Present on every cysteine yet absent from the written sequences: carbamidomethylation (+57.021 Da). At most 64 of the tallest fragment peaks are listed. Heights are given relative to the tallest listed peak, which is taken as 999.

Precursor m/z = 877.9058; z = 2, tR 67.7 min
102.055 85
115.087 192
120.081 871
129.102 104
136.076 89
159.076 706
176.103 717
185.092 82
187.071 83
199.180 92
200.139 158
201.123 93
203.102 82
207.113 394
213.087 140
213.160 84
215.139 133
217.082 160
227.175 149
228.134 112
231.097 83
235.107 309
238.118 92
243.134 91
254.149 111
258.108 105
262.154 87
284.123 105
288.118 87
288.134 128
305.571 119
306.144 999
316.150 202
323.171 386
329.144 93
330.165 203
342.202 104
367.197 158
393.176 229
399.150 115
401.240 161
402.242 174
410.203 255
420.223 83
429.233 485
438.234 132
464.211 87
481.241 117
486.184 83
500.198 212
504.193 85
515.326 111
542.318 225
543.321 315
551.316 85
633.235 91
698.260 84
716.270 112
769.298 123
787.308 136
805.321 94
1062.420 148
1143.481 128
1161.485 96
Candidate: ETADTDTAEQVIASFR(cit) 0.90
Mass error: -2.0 ppm
Bond coverage: 9 of 15
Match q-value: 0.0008
Source protein: Alpha-actinin-2 (Actn2, Q9JI91)
Protein positions: 821-836
Measured neutral mass: 1753.797 Da
Order taken from the database: E1-T2, A3-D6, T7-A8, E9-Q10
Labelled peaks:
102.055 85 a1
115.087 192 n/a
120.081 871 F immonium
129.102 104 n/a
136.076 89 n/a
159.076 706 y1-NH3
176.103 717 y1
185.092 82 n/a
187.071 83 internal AD
199.180 92 n/a
200.139 158 internal QV-CO
201.123 93 n/a
203.102 82 a2
207.113 394 internal SF-CO
213.087 140 b2-H2O
213.160 84 internal VI
215.139 133 n/a
217.082 160 internal DT
227.175 149 n/a
228.134 112 internal QV
231.097 83 b2
235.107 309 internal SF
238.118 92 n/a
243.134 91 n/a
254.149 111 n/a
258.108 105 internal EQ
262.154 87 n/a
284.123 105 b3-H2O
288.118 87 internal TAD
288.134 128 n/a
305.571 119 n/a
306.144 999 y2-NH3
316.150 202 n/a
323.171 386 y2
329.144 93 internal AEQ
330.165 203 n/a
342.202 104 n/a
367.197 158 n/a
393.176 229 y3-NH3
399.150 115 b4-H2O
401.240 161 n/a
402.242 174 n/a
410.203 255 y3
420.223 83 n/a
429.233 485 n/a
438.234 132 n/a
464.211 87 y4-NH3
481.241 117 y4
486.184 83 n/a
500.198 212 b5-H2O
504.193 85 n/a
515.326 111 n/a
542.318 225 n/a
543.321 315 n/a
551.316 85 n/a
633.235 91 b6
698.260 84 n/a
716.270 112 b7-H2O
769.298 123 n/a
787.308 136 b8-H2O
805.321 94 b8
1062.420 148 b10
1143.481 128 b11-H2O
1161.485 96 b11

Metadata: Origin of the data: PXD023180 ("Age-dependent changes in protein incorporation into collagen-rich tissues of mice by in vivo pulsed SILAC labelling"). The sample was obtained from Mus musculus. The sample: treatment: pulsed SILAC heavy lysine diet. Proteins were digested with trypsin. For these spectra the fragmentation method was HCD.